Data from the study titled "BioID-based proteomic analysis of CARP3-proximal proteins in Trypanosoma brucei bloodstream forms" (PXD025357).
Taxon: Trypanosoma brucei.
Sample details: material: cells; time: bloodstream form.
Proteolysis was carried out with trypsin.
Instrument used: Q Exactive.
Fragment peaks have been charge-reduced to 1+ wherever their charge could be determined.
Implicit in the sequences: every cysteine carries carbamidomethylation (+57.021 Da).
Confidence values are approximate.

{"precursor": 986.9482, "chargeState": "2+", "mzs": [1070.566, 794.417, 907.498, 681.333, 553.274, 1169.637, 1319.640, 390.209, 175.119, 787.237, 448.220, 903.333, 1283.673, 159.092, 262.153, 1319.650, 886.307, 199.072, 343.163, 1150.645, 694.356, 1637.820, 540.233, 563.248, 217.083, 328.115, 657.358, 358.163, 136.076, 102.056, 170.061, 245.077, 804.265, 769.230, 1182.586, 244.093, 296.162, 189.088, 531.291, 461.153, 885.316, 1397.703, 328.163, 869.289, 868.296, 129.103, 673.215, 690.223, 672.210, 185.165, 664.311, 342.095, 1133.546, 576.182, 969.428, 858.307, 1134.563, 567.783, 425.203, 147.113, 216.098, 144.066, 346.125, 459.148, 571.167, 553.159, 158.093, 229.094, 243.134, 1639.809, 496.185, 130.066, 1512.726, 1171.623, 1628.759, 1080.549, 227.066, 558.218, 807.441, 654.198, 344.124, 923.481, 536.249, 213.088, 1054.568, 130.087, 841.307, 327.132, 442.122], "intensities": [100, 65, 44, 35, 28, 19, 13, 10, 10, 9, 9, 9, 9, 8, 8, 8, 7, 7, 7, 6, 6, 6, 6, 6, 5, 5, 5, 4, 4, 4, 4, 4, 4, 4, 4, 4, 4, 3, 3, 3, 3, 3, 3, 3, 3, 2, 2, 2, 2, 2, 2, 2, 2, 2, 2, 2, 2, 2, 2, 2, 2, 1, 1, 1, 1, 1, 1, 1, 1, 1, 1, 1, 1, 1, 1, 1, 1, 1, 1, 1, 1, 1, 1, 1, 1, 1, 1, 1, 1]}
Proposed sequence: DTEDDNNVYILQYQSR - almost certain
Chemical formula: C83H125N23O33
Calculated mass: 1971.8810 Da
Backbone bonds with an ion: 14 of 15
Taxon: Trypanosoma brucei
Measured neutral mass: 1971.882 Da
Order taken from the database: D1-T2
Fragment ions:
102.06	Imm-E
136.08	Imm-Y
158.09	y(1)-NH3
175.12	y(1)
189.09	a(2)
199.07	b(2)-H2O
216.10	int QS
217.08	b(2)
227.07	int ED-H2O
229.09	int NN
245.08	int ED
262.15	y(2)
328.12	b(3)-H2O
328.16	int NNV
346.13	b(3)
390.21	y(3)
459.15	int DDNN
461.15	b(4)
536.25	y(4)-NH3
553.27	y(4)
576.18	b(5)
664.31	y(5)-NH3
672.21	b(6)-H2O
681.33	y(5)
690.22	b(6)
787.24	b(7)-NH3
794.42	y(6)
804.27	b(7)
885.32	b(8)-H2O
886.31	b(8)-NH3
903.33	b(8)
907.50	y(7)
1070.57	y(8)
1169.64	y(9)
1283.67	y(10)
1397.70	y(11)